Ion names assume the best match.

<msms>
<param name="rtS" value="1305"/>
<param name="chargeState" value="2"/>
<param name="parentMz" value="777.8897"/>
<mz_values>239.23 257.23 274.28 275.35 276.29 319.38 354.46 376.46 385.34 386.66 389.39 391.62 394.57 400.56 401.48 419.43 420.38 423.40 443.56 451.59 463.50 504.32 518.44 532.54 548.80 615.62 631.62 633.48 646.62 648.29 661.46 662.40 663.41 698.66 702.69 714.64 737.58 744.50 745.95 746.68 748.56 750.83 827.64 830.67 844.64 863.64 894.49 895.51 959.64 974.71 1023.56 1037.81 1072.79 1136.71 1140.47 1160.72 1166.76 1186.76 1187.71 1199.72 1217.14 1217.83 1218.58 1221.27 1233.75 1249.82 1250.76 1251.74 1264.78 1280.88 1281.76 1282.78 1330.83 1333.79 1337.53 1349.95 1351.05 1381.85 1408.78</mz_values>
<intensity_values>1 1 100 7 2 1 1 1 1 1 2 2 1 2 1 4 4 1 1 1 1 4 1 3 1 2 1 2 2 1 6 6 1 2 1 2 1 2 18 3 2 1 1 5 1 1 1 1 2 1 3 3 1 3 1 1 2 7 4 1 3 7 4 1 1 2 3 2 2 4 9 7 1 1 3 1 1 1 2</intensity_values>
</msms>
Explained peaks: [(274.28, "y2 +VR"), (1023.56, "y8"), (1136.71, "y9 +I"), (419.43, "b1 +[iTRAQ8plex]-N"), (532.54, "b2 +I"), (661.46, "b3 +E"), (1037.81, "b6 +M[Oxidation]TQ"), (1281.76, "b8 +ED"), (633.48, "a3"), (1282.78, "b8 iso1")]
Peptide call: [iTRAQ8plex]-NIEM[Oxidation]TQEDVR
Posterior probability: 99%
Alternative assignments: none
Modified residues: an iTRAQ 8-plex tag on the N-terminus and oxidation on M4; Elemental formula: C56[13C]7H107N18[15N]O24S; Calculated mass: 1553.7662 Da; Bond coverage: 5 of 9; Neutral mass: 1553.765 Da; Residues whose order the peaks leave open: M4-Q6, E7-D8, V9-R10

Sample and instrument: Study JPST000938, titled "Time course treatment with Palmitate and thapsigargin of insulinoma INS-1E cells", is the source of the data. The sample derives from Rattus rattus. Cleaved with trypsin. Precursors were fragmented using CID; instrument: LTQ Orbitrap Velos. Fragments were measured at unit resolution, so match them within 0.5 m/z.